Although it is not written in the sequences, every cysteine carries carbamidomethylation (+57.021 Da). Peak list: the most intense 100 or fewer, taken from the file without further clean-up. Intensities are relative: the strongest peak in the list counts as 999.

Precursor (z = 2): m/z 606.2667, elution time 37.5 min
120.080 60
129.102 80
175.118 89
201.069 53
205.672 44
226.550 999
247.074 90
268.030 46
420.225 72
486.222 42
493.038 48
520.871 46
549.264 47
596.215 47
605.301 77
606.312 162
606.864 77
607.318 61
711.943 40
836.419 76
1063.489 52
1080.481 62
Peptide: MDESTVEWSK (99%)
Mods: none
Calculated monoisotopic mass: 1210.5176 Da
Error: +1.0 ppm
Backbone bonds with an ion: 5 of 9
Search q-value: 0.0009
Assignments:
m/z 420.225: y3
m/z 549.264: y4
m/z 836.419: y7
m/z 1080.481: y9
m/z 247.074: b2
m/z 129.102: y1-H2O

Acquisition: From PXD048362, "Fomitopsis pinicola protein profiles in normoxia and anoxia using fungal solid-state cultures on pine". The specimen is from Fomitopsis pinicola. Digestion: trypsin. Note that the instrument was Orbitrap Exploris 480.